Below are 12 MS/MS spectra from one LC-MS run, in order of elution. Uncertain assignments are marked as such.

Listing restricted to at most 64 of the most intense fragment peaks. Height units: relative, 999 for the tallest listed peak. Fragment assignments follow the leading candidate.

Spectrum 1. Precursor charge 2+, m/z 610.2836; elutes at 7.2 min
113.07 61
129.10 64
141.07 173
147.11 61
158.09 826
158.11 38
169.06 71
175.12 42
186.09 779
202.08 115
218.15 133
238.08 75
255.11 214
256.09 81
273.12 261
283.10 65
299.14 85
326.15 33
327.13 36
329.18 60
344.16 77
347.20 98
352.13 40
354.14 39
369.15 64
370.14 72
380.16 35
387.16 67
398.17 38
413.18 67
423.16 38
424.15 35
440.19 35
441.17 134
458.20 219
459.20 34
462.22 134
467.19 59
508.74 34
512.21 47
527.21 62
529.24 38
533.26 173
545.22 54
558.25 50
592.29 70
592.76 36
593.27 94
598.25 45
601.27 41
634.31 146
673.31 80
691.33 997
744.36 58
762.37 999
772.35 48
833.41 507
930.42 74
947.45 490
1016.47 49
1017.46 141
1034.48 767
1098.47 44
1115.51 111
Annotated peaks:
* 129.10 = y1-H2O
* 147.11 = y1
* 158.09 = a2
* 169.06 = b2-NH3
* 186.09 = b2
* 202.08 = internal-SN
* 218.15 = y2
* 255.11 = b3-H2O
* 256.09 = b3-NH3
* 273.12 = b3
* 329.18 = y3-H2O
* 344.16 = internal-ASNA
* 347.20 = y3
* 369.15 = b4-H2O
* 370.14 = b4-NH3
* 387.16 = b4
* 440.19 = b5-H2O
* 441.17 = b5-NH3
* 458.20 = b5
* 462.22 = y4
* 508.74 = y11-H2O 2+
* 512.21 = b6-NH3
* 529.24 = b6
* 533.26 = y5
* 634.31 = y6
* 673.31 = y7-H2O
* 691.33 = y7
* 744.36 = y8-H2O
* 762.37 = y8
* 833.41 = y9
* 930.42 = y10-NH3
* 947.45 = y10
* 1016.47 = y11-H2O
* 1017.46 = y11-NH3
* 1034.48 = y11
Likeliest peptide: NASNAAGTADEAK, confident
Monoisotopic mass: 1218.5477 Da; Error: +4.1 ppm; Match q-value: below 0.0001; Source protein: Chemotaxis protein (C3Y92_15715, A0A4P6HT41); Precursor neutral mass: 1218.553 Da

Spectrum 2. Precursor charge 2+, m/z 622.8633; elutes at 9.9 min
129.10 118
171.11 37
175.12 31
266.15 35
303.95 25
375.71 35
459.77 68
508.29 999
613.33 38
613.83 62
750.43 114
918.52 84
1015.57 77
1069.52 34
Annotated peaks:
* 175.12 = y1
* 266.15 = internal-PPA
* 459.77 = y10 2+
* 508.29 = y11 2+
* 750.43 = y8
* 918.52 = y10
* 1015.57 = y11
Likeliest peptide: KTPPAPAPAAAPR, probable
Monoisotopic mass: 1243.7037 Da; Error: +6.7 ppm; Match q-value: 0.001; Source protein: Sel1 repeat family protein (C3Y92_06720, A0A4P6HKC2); Precursor neutral mass: 1243.712 Da

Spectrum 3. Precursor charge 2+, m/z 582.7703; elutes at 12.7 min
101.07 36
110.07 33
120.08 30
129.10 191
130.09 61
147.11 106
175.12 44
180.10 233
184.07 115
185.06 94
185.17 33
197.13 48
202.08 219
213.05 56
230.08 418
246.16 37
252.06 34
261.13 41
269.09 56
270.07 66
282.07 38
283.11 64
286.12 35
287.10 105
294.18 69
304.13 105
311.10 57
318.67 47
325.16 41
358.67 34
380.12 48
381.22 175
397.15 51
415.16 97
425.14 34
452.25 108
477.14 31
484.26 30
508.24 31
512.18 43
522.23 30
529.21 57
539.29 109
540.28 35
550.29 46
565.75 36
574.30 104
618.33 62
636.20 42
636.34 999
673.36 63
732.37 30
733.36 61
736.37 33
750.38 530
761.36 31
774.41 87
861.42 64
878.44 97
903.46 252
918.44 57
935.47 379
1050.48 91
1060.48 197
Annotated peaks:
* 101.07 = Imm-Q
* 120.08 = Imm-F
* 129.10 = y1-H2O
* 130.09 = y1-NH3
* 147.11 = y1
* 202.08 = a2
* 213.05 = b2-NH3
* 230.08 = b2
* 269.09 = b3-H2O
* 270.07 = b3-NH3
* 287.10 = b3
* 294.18 = y2
* 318.67 = y6 2+
* 381.22 = y3
* 397.15 = b4-H2O
* 415.16 = b4
* 452.25 = y4
* 512.18 = b5-NH3
* 529.21 = b5
* 539.29 = y5
* 618.33 = y6-H2O
* 636.34 = y6
* 732.37 = y7-H2O
* 733.36 = y7-NH3
* 750.38 = y7
* 861.42 = y8-NH3
* 878.44 = y8
* 918.44 = y9-NH3
* 935.47 = y9
* 1050.48 = y10
Likeliest peptide: NDGQNPSASFK, confident
Monoisotopic mass: 1163.5207 Da; Error: +4.6 ppm; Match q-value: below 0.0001; Source protein: Threonine synthase (thrC, A0A4P6I2E1); Precursor neutral mass: 1163.526 Da

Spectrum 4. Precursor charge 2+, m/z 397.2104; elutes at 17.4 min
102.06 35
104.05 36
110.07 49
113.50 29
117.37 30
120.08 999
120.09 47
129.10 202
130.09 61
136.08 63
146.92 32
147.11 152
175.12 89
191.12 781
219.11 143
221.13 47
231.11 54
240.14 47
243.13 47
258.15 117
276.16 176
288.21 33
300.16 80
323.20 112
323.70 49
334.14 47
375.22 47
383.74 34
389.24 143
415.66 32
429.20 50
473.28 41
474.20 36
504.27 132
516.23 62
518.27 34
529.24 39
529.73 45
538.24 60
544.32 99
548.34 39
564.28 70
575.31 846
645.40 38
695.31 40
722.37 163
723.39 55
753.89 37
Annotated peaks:
* 102.06 = Imm-E
* 120.08 = Imm-F
* 129.10 = y1-H2O
* 130.09 = y1-NH3
* 147.11 = y1
* 191.12 = a2
* 219.11 = b2
* 243.13 = internal-IE
* 258.15 = y2-H2O
* 276.16 = y2
* 300.16 = internal-ADI
* 334.14 = internal-FAD
* 389.24 = y3
* 429.20 = internal-ADIE
* 504.27 = y4
* 518.27 = b5
* 575.31 = y5
* 722.37 = y6
Likeliest peptide: AFADIEK, confident
Monoisotopic mass: 792.4018 Da; Error: +5.6 ppm; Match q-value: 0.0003; Source protein: Ribosome-recycling factor (frr, A0A4P6HIY7); Precursor neutral mass: 792.406 Da

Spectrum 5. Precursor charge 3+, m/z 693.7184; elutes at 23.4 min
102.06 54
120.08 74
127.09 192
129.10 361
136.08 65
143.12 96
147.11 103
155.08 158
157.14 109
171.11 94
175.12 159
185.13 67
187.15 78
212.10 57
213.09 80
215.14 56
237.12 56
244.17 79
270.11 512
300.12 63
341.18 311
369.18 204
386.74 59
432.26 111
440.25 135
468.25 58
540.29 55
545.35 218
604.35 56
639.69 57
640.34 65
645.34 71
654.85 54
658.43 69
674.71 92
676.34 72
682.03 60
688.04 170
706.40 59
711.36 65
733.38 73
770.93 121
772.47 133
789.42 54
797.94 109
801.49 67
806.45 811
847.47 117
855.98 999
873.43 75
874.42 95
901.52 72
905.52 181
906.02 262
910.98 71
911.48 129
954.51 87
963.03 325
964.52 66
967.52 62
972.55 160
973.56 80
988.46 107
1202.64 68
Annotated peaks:
* 102.06 = Imm-E
* 127.09 = a2
* 143.12 = internal-VA-CO
* 155.08 = b2
* 171.11 = internal-VA
* 175.12 = y1
* 213.09 = internal-PD
* 270.11 = b3
* 341.18 = a4
* 369.18 = b4
* 386.74 = y6 2+
* 432.26 = y3
* 440.25 = a5
* 468.25 = b5
* 545.35 = y4
* 645.34 = b13-H2O 2+
* 658.43 = y5
* 674.71 = y18 3+
* 688.04 = parent-NH3 3+
* 706.40 = y12 2+
* 711.36 = b14 2+
* 770.93 = y13 2+
* 772.47 = y6
* 797.94 = y14-NH3 2+
* 806.45 = y14 2+
* 847.47 = y15-NH3 2+
* 855.98 = y15 2+
* 901.52 = y7
* 905.52 = y16 2+
* 906.02 = y16 2+ isotope
* 911.48 = b9
* 954.51 = y17-NH3 2+
* 963.03 = y17 2+
* 972.55 = y8
Likeliest peptide: GPDVVAERSPVAENIIKER, confident
Monoisotopic mass: 2078.1120 Da; Error: +10.3 ppm; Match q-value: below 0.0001; Source protein: Uncharacterized protein (C3Y92_02595, A0A4P6HHE6); Precursor neutral mass: 2078.133 Da

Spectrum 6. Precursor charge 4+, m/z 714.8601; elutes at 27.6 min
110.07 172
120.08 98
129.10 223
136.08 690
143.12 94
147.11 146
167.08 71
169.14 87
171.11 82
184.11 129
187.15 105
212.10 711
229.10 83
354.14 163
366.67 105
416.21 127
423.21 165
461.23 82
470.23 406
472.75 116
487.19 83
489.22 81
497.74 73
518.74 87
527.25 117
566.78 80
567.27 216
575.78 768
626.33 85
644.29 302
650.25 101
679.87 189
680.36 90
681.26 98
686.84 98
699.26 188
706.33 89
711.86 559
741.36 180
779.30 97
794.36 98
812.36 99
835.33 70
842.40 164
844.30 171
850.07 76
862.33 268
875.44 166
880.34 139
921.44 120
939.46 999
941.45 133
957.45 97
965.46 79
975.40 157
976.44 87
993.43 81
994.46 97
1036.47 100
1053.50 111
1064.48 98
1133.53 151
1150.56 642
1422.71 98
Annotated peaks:
* 110.07 = Imm-H
* 129.10 = y1-H2O
* 136.08 = Imm-Y
* 147.11 = y1
* 423.21 = b8 2+
* 472.75 = b9 2+
* 711.86 = y13 2+
* 875.44 = y16 2+
* 1422.71 = y13
Likeliest peptide: IPVDPDAHVYPMVPPGAANHEM(ox)ILEK, possible
Precursor neutral mass: 2855.411 Da

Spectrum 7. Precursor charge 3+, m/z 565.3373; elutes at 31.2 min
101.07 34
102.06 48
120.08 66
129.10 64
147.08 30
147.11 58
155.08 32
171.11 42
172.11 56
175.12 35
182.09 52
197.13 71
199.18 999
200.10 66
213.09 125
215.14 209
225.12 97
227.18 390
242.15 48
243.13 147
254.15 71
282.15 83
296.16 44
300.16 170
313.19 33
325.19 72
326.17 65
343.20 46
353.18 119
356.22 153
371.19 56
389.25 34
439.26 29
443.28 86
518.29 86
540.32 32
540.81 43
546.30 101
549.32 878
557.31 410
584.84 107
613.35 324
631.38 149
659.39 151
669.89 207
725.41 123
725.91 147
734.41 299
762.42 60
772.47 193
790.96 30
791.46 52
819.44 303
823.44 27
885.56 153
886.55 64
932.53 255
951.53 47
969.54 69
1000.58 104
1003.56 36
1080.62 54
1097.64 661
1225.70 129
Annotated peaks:
* 102.06 = Imm-E
* 129.10 = y1-H2O
* 147.11 = y1
* 171.11 = internal-LG
* 199.18 = a2
* 213.09 = internal-PD
* 215.14 = internal-IE-CO
* 225.12 = internal-IE-H2O
* 227.18 = b2
* 242.15 = internal-LGA
* 243.13 = internal-IE
* 282.15 = internal-ELG-H2O
* 300.16 = internal-ELG
* 326.17 = internal-PDI
* 356.22 = b3
* 371.19 = internal-ELGA
* 439.26 = internal-PDII
* 443.28 = y7 2+
* 540.32 = y9-H2O 2+
* 540.81 = y9-NH3 2+
* 546.30 = y4
* 549.32 = y9 2+
* 584.84 = y10 2+
* 613.35 = y11 2+
* 659.39 = y5
* 669.89 = y12 2+
* 725.41 = y13-H2O 2+
* 725.91 = y13-NH3 2+
* 734.41 = y13 2+
* 772.47 = y6
* 790.96 = y14 2+
* 791.46 = y14 2+ isotope
* 885.56 = y7
* 1000.58 = y8
* 1097.64 = y9
* 1225.70 = y11
Likeliest peptide: LIELGAPDIIIRNEK, confident
Monoisotopic mass: 1692.9774 Da; Error: +7.5 ppm; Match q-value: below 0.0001; Source protein: DNA-directed RNA polymerase subunit beta' (rpoC, A0A4P6HIE3); Precursor neutral mass: 1692.990 Da
Apparently also in the isolation window: QALGMLETLR, charge 2, m/z 566.32; its peaks: y1 175.12, b2 200.10, b3 313.19, y3 389.25, y4 518.29, y5 631.38, y6 762.42, y7 819.44, y8 932.53, y9 1003.56

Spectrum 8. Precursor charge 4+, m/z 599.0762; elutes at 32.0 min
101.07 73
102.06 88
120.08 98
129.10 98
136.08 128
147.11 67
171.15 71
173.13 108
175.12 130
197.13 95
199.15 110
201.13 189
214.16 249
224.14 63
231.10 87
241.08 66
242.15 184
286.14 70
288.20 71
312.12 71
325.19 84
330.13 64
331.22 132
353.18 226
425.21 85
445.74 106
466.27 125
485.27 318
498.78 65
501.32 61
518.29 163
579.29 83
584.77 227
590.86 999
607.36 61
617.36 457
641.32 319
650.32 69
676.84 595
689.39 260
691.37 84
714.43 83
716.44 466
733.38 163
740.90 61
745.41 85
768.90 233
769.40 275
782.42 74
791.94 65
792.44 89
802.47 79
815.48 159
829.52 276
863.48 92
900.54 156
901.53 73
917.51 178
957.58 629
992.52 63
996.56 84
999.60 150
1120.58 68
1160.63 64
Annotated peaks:
* 101.07 = Imm-Q
* 102.06 = Imm-E
* 129.10 = y1-H2O
* 147.11 = y1
* 607.36 = b6
* 689.39 = y6
* 792.44 = b8
* 802.47 = y7
* 863.48 = b9
* 917.51 = y8
* 992.52 = b10
* 1120.58 = b11
* 1160.63 = y11
Likeliest peptide: VLHSAVANAEQISGVDIDNLTVK, probable
Monoisotopic mass: 2392.2598 Da; Error: +6.6 ppm; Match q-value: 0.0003; Source protein: Large ribosomal subunit protein uL22 (rplV, A0A4P6HSR6); Precursor neutral mass: 2392.276 Da
Apparently also in the isolation window: QLGALVVTELR, charge 2, m/z 599.87; its peaks: y1 175.12, b2 242.15, y2 288.20, y4 518.29, y5 617.36, y6 716.44, y7 829.52, y9 957.58

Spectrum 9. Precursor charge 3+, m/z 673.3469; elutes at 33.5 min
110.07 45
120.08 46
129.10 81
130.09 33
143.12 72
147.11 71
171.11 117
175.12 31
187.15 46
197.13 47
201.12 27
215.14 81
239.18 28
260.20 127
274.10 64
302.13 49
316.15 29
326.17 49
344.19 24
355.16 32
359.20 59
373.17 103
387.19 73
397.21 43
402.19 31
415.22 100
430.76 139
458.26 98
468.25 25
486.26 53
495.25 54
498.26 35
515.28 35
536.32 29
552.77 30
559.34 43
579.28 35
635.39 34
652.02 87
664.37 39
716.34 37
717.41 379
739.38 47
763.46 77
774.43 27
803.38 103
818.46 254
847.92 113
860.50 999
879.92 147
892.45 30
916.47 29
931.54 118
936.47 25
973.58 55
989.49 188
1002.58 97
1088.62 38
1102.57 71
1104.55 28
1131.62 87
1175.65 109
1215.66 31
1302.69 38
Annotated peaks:
* 110.07 = Imm-H
* 120.08 = Imm-F
* 129.10 = y1-H2O
* 130.09 = y1-NH3
* 147.11 = y1
* 260.20 = y2
* 402.19 = y7 2+
* 458.26 = y4-CH4SO
* 495.25 = b9 2+
* 515.28 = y9 2+
* 579.28 = y5
* 652.02 = parent-CH4SO 3+
* 716.34 = y6
* 739.38 = y7-CH4SO
* 803.38 = y7
* 879.92 = b16 2+
* 916.47 = y8
* 936.47 = b17 2+
* 989.49 = b9
* 1102.57 = b10
* 1215.66 = b11
* 1302.69 = b12
Likeliest peptide: FSIRPAMADLLSHGM(ox)DLK, probable
Monoisotopic mass: 2017.0125 Da; Error: +3.2 ppm; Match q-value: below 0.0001; Source protein: DUF1490 domain-containing protein (C3Y92_13000, A0A4P6HLL9); Precursor neutral mass: 2017.019 Da
Apparently also in the isolation window: LTEALTPLFAGGR, charge 2, m/z 673.38; its peaks: y1 175.12, b2 215.14, b3 344.19, b4 415.22, y7 717.41, y8 818.46, y9 931.54, y10 1002.58, y11 1131.62

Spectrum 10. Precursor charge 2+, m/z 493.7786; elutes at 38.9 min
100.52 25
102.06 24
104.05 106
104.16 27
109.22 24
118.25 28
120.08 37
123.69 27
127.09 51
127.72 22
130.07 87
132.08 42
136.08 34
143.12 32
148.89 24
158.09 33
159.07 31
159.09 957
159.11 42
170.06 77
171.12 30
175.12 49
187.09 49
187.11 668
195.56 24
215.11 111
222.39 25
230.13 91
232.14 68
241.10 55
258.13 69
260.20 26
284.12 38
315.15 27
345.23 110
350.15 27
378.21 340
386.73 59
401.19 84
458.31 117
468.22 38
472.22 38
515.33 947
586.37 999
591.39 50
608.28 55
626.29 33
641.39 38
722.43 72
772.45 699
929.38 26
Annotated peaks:
* 143.12 = internal-GL-CO
* 158.09 = y1-NH3
* 159.09 = Imm-W
* 171.12 = internal-GL
* 175.12 = y1
* 187.11 = a2
* 215.11 = b2
* 230.13 = internal-WA-CO
* 232.14 = y2
* 258.13 = internal-WA
* 345.23 = y3
* 378.21 = y7-NH3 2+
* 386.73 = y7 2+
* 401.19 = b3
* 458.31 = y4
* 472.22 = b4
* 515.33 = y5
* 586.37 = y6
* 772.45 = y7
Likeliest peptide: DVWAGLLGR, confident
Monoisotopic mass: 985.5345 Da; Error: +8.2 ppm; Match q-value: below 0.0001; Source protein: Polysaccharide biosynthesis protein (C3Y92_18940, A0A4P6HPH4); Precursor neutral mass: 985.543 Da

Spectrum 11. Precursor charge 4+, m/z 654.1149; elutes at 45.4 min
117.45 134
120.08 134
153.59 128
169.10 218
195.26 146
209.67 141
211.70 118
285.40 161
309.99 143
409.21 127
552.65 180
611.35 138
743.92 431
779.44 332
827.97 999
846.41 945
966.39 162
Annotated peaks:
* 120.08 = Imm-F
* 743.92 = y13 2+
* 779.44 = y14 2+
* 827.97 = y15 2+
* 846.41 = b7
Likeliest peptide: RLAFDQDIPASFLLPDVAAELRR, possible
Precursor neutral mass: 2612.430 Da

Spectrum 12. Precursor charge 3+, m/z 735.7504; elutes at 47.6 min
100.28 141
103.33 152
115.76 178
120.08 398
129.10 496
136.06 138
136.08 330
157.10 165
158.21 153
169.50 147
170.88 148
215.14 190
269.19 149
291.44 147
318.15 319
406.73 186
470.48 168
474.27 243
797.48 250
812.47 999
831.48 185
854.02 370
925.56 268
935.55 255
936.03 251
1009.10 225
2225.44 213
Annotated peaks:
* 120.08 = Imm-F
* 136.08 = Imm-Y
* 318.15 = b3-H2O
* 406.73 = y7 2+
* 474.27 = y4
* 797.48 = y14 2+
* 812.47 = y7
* 854.02 = y15 2+
* 925.56 = y8
* 935.55 = y16 2+
* 1009.10 = y17 2+
Likeliest peptide: STFYIANLLEKLPQIPTTR, probable
Monoisotopic mass: 2204.2205 Da; Error: +4.0 ppm; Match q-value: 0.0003; Source protein: CCHC-type domain-containing protein (C3Y92_06850, A0A4P6HP99); Precursor neutral mass: 2204.229 Da

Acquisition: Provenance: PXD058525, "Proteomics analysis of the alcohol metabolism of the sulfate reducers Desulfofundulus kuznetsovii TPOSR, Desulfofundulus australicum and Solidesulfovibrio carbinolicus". Recorded for this sample: material: cells; genotype: wild type; treatment: electron donor: methanol; dose: 20 mM; medium: sulfate basal medium with cobalt and vitamin B12; time: mid-exponential phase. Cleavage enzyme: trypsin. The instrument in this experiment was Orbitrap Exploris 480; ions were fragmented by HCD.